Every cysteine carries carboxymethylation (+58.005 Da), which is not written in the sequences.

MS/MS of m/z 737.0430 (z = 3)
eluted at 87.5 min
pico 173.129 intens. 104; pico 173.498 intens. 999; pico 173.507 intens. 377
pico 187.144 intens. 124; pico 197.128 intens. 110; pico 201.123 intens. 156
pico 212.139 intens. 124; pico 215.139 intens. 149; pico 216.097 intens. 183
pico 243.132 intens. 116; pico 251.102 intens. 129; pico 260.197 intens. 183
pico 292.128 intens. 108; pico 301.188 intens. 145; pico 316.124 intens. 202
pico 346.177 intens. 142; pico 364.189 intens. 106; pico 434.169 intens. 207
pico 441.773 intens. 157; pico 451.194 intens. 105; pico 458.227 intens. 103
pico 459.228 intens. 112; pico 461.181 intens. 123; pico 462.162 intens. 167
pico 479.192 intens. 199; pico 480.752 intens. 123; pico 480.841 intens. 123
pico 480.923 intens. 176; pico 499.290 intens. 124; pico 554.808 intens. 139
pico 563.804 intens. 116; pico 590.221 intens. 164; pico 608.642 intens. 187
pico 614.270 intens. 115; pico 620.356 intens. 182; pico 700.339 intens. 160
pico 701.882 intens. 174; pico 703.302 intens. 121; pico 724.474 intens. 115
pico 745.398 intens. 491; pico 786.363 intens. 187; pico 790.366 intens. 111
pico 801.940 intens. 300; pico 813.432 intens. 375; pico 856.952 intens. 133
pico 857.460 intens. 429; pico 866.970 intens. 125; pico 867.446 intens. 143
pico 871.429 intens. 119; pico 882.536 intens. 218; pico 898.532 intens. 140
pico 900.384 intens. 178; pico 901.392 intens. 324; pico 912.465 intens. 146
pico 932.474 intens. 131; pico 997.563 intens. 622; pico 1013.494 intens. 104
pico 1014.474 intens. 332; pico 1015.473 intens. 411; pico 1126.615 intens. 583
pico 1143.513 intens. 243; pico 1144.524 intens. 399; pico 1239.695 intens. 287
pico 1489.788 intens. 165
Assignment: SGGNYQISYLEN[Deamidated]SAHLTILK
Estimated confidence: almost certain
Mods: deamidation on N12; Chemical formula: C98H153N25O33; Calculated monoisotopic mass: 2208.1063 Da; Explained intensity: 51%; Neutral mass: 2208.107 Da
Assignments: int(IS-CO) at 173.129 | y3++ at 187.144 | int(LT-H2O) at 197.128 | int(IS) at 201.123 | int(LT) at 215.139 | int(LE) at 243.132 | int(SY) at 251.102 | y2 at 260.197 | int(YQ) at 292.128 | b4 at 316.124 | int(ISY-H2O) at 346.177 | int(ISY) at 364.189 | y8++ at 441.773 | a5 at 451.194 | b5-H2O at 461.181 | b5-NH3 at 462.162 | b5 at 479.192 | y9++ at 499.290 | y10-H2O++ at 554.808 | y10++ at 563.804 | b6-NH3 at 590.221 | y11++ at 620.356 | y12++ at 701.882 | b7-NH3 at 703.302 | y6 at 724.474 | y13++ at 745.398 | y14++ at 801.940 | y15-H2O++ at 856.952 | y15-NH3++ at 857.460 | y8 at 882.536 | y9 at 997.563 | y10 at 1126.615 | y11 at 1239.695 | y13 at 1489.788

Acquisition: Taxon: Sus scrofa. Sample conditions: material: vocal fold; treatment: decellularized. Enzymatic digestion was performed using trypsin. For these measurements the instrument was Orbitrap Fusion.